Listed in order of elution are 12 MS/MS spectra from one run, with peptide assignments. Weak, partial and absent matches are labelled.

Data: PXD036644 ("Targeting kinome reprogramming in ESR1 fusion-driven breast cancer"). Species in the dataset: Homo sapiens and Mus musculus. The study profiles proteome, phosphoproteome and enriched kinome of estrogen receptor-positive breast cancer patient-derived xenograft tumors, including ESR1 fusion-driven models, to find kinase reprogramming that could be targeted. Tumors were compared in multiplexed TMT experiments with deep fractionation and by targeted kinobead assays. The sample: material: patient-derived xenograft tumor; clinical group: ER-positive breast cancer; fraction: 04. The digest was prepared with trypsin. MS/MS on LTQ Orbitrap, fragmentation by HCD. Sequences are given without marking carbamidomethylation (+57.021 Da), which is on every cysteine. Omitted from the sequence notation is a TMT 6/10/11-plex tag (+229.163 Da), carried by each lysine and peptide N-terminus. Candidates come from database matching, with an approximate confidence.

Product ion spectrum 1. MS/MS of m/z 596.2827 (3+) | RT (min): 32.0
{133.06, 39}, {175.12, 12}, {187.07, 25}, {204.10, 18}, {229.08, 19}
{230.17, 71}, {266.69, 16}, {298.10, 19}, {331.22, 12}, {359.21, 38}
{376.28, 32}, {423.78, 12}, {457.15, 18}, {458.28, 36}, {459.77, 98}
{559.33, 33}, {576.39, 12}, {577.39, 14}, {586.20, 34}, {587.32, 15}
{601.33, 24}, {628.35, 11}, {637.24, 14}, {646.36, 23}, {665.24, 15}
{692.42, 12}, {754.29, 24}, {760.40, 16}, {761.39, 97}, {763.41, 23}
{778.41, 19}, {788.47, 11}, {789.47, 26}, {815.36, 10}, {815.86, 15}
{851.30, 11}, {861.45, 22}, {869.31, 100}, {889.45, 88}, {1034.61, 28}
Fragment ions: intact tag at 230.17, a1 at 331.22, b1 at 359.21, y4 at 457.15, b4++ at 459.77, y5 at 586.20, b7++ at 601.33, y8-H2O at 851.30, y8 at 869.31
First choice: ESKDPADETEAD with a sodium ion in place of a proton (+21.982 Da); the site is not settled (40%)

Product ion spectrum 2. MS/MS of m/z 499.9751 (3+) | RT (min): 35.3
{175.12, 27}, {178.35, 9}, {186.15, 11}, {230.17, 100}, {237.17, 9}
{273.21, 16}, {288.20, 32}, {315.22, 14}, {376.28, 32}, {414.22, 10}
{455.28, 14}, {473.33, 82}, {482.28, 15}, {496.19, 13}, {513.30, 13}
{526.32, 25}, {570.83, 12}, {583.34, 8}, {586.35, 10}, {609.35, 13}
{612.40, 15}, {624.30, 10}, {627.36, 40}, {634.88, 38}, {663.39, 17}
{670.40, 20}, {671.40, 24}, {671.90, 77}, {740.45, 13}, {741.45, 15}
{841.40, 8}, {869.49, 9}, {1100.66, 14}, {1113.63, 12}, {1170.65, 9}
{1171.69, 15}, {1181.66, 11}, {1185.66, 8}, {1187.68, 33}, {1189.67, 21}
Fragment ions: intact tag at 230.17, y2++ at 237.17, y3++ at 315.22, y1 at 376.28, b3 at 455.28, y2 at 473.33, b8++ at 513.30, b4 at 526.32, y9++ at 586.35, b5-H2O at 609.35, y3-NH3 at 612.40, b5 at 627.36, b6 at 740.45, y4-NH3 at 741.45, b7 at 869.49, y8 at 1100.66, y9 at 1171.69
First choice: PAGATLERPK (99%)
Chemical formula: C61[13C]8H118N16[15N]2O18 | Monoisotopic mass: 1496.9081 Da | Precursor mass error: -3.1 ppm

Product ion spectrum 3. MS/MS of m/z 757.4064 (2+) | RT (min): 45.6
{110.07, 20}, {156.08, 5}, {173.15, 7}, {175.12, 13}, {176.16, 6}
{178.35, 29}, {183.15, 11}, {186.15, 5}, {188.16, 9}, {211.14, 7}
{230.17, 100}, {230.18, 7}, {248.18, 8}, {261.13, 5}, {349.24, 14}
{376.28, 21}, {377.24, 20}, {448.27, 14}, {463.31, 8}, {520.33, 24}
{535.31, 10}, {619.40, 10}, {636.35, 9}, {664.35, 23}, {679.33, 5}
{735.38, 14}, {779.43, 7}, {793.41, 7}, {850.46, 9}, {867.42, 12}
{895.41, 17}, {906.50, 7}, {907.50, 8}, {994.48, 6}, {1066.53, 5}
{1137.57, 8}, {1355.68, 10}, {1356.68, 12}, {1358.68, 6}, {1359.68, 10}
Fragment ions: intact tag at 230.17, a1 at 349.24, y1 at 376.28, b1 at 377.24, b2 at 448.27, y2 at 463.31, y3 at 520.33, b3 at 535.31, y4 at 619.40, a4 at 636.35, b4 at 664.35, b5 at 735.38, y5 at 779.43, y6 at 850.46, a6 at 867.42, b6 at 895.41, b7 at 994.48, y8 at 1066.53, y9 at 1137.57
First choice: FASEACVGSK (99%)
Chemical formula: C60[13C]8H110N14[15N]2O20S | Monoisotopic mass: 1512.8012 Da | Precursor mass error: -2.0 ppm

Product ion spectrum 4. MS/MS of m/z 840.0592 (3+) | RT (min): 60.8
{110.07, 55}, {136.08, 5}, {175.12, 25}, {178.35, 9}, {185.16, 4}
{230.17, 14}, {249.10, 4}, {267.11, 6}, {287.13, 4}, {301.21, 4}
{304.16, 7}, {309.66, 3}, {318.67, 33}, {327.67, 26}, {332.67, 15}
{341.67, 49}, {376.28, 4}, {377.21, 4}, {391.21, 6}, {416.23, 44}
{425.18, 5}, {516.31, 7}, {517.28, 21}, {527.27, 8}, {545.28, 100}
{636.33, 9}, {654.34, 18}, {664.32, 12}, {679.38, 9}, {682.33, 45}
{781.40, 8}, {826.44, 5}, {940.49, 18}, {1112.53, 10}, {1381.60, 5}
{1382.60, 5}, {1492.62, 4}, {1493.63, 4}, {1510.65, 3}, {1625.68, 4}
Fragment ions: immonium H at 110.07, immonium Y at 136.08, y1 at 175.12, intact tag at 230.17, internal EH-H2O at 249.10, internal EH at 267.11, y2-NH3 at 287.13, b1 at 301.21, y2 at 304.16, b4-H2O++ at 332.67, b4++ at 341.67, b5++ at 391.21, b2 at 416.23, internal NFY at 425.18, y4 at 516.31, a3 at 517.28, b3-H2O at 527.27, b3 at 545.28, a4 at 654.34, b4-H2O at 664.32, y5 at 679.38, b4 at 682.33, b5 at 781.40, y6 at 826.44, y7 at 940.49, y9 at 1112.53, y12 at 1381.60, y12 isotope at 1382.60, y13-NH3 at 1492.62, y13-NH3 isotope at 1493.63
First choice: ADEHVIDQGD[-18.0106]DGDNFYVIER (45%); or ADEHVIDQGDD[-18.0106]GDNFYVIER (35%)
Positional isomers that this scan does not fully resolve.
From protein: cAMP-dependent protein kinase type II-alpha regulatory subunit (PRKAR2A, P13861)

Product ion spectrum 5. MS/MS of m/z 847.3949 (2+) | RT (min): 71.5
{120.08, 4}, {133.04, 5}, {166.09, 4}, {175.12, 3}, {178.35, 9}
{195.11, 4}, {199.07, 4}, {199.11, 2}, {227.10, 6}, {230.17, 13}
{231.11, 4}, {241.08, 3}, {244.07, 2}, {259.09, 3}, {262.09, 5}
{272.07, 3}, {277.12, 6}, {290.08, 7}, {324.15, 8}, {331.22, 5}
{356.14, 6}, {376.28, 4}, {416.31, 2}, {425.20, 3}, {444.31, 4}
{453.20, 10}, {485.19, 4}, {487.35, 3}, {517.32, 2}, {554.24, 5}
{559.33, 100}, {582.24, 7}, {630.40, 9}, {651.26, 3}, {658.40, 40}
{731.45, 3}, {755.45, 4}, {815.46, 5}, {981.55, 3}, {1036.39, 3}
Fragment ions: immonium F at 120.08, immonium C(cam) at 133.04, y1 at 166.09, internal PP at 195.11, internal PE-CO at 199.11, internal PE at 227.10, intact tag at 230.17, internal EE-H2O at 241.08, internal EE at 259.09, internal EC-CO at 262.09, internal EC-H2O at 272.07, y2-H2O at 277.12, internal EC at 290.08, internal PPE at 324.15, b1 at 331.22, internal PEE at 356.14, a2 at 416.31, b2 at 444.31, internal PPEE at 453.20, internal PEEE at 485.19, b3 at 559.33, internal PPEEE at 582.24, a4 at 630.40, b4 at 658.40, b5 at 755.45, b7 at 981.55, y8 at 1036.39
First choice: TIDVPPEEECEF (99%)
Chemical formula: C71[13C]4H113N14[15N]O27S | Monoisotopic mass: 1692.7756 Da | Precursor mass error: -0.2 ppm | From protein: Trefoil factor 1 (TFF1, P04155)

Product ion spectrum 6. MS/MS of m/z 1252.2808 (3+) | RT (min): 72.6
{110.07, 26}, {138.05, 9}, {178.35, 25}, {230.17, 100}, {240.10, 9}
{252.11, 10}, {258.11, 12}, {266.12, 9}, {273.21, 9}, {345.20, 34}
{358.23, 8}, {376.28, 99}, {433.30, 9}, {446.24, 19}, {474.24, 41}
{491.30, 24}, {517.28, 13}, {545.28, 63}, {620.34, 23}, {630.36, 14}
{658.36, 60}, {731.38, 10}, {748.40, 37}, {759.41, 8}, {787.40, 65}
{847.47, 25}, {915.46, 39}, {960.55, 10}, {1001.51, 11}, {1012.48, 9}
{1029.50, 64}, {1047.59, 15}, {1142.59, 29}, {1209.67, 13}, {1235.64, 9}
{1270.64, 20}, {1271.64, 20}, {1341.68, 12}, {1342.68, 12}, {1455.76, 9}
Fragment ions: immonium H at 110.07, intact tag at 230.17, internal EQ-H2O at 240.10, internal EQ at 258.11, internal HQ at 266.12, b1 at 345.20, y1 at 376.28, a2 at 446.24, b2 at 474.24, y2 at 491.30, a3 at 517.28, b3 at 545.28, y3 at 620.34, a4 at 630.36, b4 at 658.36, y4-NH3 at 731.38, y4 at 748.40, a5 at 759.41, b5 at 787.40, y5 at 847.47, b6 at 915.46, y6 at 960.55, a7 at 1001.51, b7-NH3 at 1012.48, b7 at 1029.50, y7 at 1047.59, b8 at 1142.59, b9 at 1270.64, b9 isotope at 1271.64, b10 at 1341.68, b10 isotope at 1342.68
First choice: DEALEQNIQALEEN[+0.9840]HQTQEQESLVQEDK (35%); or DEALEQNIQALEENHQTQEQESLVQEDK via the M+1 peak (30%); or DEALEQNIQALEENHQ[+0.9840]TQEQESLVQEDK (10%); or DEALEQNIQALEENHQTQ[+0.9840]EQESLVQEDK (10%)
From protein: Microtubule-associated protein 1A (MAP1A, P78559)

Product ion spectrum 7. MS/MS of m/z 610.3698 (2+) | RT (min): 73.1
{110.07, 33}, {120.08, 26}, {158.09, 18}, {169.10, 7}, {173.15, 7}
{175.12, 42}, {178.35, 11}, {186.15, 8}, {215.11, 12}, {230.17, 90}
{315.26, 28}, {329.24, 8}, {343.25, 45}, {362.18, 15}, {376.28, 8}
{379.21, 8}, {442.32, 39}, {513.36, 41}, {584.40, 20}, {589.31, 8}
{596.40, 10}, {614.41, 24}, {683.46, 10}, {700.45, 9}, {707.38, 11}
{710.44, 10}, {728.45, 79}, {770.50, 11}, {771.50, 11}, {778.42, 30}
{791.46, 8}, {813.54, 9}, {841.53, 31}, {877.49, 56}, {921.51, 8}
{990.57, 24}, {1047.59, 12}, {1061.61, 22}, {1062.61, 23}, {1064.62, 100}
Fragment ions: immonium F at 120.08, y1-NH3 at 158.09, y1 at 175.12, y2-NH3 at 215.11, intact tag at 230.17, a1 at 315.26, b1 at 343.25, y3-NH3 at 362.18, y3 at 379.21, b2 at 442.32, b3 at 513.36, y5-NH3 at 589.31, b4-H2O at 596.40, b4 at 614.41, a5 at 700.45, y6 at 707.38, b5-H2O at 710.44, b5 at 728.45, y7 at 778.42, a6 at 813.54, b6 at 841.53, y8 at 877.49
First choice: LVATNLFGR (99%)
Chemical formula: C53[13C]4H95N14[15N]O14 | Monoisotopic mass: 1218.7287 Da | Precursor mass error: -3.0 ppm

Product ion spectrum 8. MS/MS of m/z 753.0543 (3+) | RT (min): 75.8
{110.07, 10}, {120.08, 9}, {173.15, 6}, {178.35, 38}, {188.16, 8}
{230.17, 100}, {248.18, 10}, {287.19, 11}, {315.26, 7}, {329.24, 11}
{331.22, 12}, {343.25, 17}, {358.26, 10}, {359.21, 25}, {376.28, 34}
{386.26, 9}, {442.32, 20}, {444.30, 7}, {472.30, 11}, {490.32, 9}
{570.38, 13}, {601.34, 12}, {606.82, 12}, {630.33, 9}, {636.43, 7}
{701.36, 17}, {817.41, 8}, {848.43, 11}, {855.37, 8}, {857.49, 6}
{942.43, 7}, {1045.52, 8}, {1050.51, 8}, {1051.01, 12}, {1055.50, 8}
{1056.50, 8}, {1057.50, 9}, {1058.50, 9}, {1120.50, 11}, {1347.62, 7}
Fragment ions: intact tag at 230.17, a1 at 331.22, y1-H2O at 358.26, b1 at 359.21, y1 at 376.28, a2 at 444.30, b2 at 472.30, y2 at 490.32, b3 at 601.34, y8++ at 606.82, b5 at 817.41, b7 at 1045.52
First choice: EIESEIDSEEELINK, carrying a sodium ion in place of a proton (+21.982 Da) at an undetermined site (90%)

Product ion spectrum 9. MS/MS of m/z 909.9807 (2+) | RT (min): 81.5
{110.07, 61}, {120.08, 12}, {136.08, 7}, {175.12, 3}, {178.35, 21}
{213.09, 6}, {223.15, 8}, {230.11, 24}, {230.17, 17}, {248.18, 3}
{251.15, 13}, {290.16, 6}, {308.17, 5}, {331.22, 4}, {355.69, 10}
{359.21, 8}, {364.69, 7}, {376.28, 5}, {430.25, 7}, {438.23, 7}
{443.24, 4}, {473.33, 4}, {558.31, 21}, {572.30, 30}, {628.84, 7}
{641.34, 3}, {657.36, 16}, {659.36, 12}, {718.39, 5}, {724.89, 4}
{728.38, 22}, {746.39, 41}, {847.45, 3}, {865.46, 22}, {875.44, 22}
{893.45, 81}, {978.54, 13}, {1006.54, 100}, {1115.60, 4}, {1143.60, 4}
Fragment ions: immonium H at 110.07, immonium F at 120.08, immonium Y at 136.08, y2-NH3 at 213.09, internal LH-CO at 223.15, y2 at 230.11, intact tag at 230.17, internal LH at 251.15, internal HLG at 308.17, a1 at 331.22, b1 at 359.21, b2 at 430.25, b3 at 558.31, b8++ at 572.30, b9++ at 628.84, b4-H2O at 641.34, b10++ at 657.36, b4 at 659.36, a5 at 718.39, b5-H2O at 728.38, b5 at 746.39, a6 at 865.46, b6-H2O at 875.44, b6 at 893.45, a7 at 978.54, b7 at 1006.54, a8 at 1115.60, b8 at 1143.60
First choice: EAQTSFLHLGYLPN (99%)
Chemical formula: C81[13C]4H128N19[15N]O24 | Monoisotopic mass: 1817.9515 Da | Precursor mass error: -2.6 ppm

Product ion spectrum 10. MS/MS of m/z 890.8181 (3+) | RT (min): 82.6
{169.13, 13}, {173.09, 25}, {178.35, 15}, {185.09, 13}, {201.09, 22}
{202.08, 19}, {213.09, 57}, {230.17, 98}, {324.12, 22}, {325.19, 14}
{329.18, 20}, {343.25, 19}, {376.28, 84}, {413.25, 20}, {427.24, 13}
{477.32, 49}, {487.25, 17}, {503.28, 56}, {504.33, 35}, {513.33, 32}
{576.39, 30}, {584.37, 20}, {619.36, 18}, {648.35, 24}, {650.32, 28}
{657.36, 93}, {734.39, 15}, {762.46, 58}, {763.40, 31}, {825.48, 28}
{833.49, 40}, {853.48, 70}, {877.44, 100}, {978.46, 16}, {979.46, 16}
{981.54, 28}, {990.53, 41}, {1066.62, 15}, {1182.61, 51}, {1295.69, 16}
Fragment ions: internal SN at 202.08, intact tag at 230.17, internal PVQ at 325.19, internal SLAG at 329.18, b1 at 343.25, y1 at 376.28, y2 at 477.32, b2 at 503.28, y3 at 576.39, b4 at 657.36, y5 at 762.46, a6 at 825.48, y6 at 833.49, b6 at 853.48, b7 at 981.54, b9 at 1182.61, b10 at 1295.69
First choice: ICPGPVQSNIVENSLAGEVTK (99%)
Chemical formula: C110[13C]8H198N28[15N]2O37S | Monoisotopic mass: 2669.4464 Da | Precursor mass error: -5.2 ppm | From protein: Dehydrogenase/reductase SDR family member 7 (DHRS7, Q9Y394)

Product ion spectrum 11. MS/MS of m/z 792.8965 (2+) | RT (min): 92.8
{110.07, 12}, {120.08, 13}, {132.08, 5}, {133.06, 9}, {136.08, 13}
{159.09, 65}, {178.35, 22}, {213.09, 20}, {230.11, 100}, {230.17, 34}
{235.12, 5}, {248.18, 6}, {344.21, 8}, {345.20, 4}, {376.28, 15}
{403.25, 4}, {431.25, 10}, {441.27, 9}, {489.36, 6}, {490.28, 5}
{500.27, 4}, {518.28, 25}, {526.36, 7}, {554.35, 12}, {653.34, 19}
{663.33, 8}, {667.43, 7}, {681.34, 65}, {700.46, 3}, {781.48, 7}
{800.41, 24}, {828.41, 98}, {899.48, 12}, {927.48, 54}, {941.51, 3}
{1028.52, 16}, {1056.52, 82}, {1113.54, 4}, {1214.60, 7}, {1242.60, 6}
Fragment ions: immonium F at 120.08, y1 at 133.06, immonium Y at 136.08, immonium W at 159.09, y2-NH3 at 213.09, y2 at 230.11, intact tag at 230.17, b1 at 344.21, a2 at 403.25, b2 at 431.25, a3 at 490.28, b3-H2O at 500.27, b3 at 518.28, a4 at 653.34, b4-H2O at 663.33, b4 at 681.34, a5 at 800.41, b5 at 828.41, a6 at 899.48, b6 at 927.48, a7 at 1028.52, b7 at 1056.52, a8 at 1214.60, b8 at 1242.60
First choice: NSSYFVEWIPN (99%)
Chemical formula: C72[13C]4H106N15[15N]O21 | Monoisotopic mass: 1583.7823 Da | Precursor mass error: -2.4 ppm

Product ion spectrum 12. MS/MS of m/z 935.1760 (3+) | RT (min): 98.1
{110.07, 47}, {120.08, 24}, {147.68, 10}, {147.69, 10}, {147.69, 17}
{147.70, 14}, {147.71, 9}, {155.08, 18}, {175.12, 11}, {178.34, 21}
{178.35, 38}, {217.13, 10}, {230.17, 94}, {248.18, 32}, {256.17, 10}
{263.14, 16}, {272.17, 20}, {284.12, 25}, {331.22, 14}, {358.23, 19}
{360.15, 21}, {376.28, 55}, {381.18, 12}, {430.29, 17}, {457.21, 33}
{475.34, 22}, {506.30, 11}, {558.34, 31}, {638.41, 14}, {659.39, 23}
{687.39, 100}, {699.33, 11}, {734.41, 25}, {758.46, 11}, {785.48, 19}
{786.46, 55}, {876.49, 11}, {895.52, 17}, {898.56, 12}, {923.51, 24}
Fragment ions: immonium H at 110.07, immonium F at 120.08, internal PG at 155.08, intact tag at 230.17, internal YV at 263.14, internal PGE at 284.12, b1 at 331.22, internal PFD at 360.15, y1 at 376.28, internal PGEP at 381.18, b2 at 430.29, internal PPFD at 457.21, y2 at 475.34, b3 at 558.34, y3 at 638.41, a4 at 659.39, b4 at 687.39, internal PPFDLE at 699.33, a5 at 758.46, y4 at 785.48, b5 at 786.46, a6 at 895.52, y5 at 898.56, b6 at 923.51
First choice: TVQEVHPGEPPFDLELFYVK via the M+1 peak (99%)
Chemical formula: C127[13C]8H202N26[15N]2O36 | Monoisotopic mass: 2801.5046 Da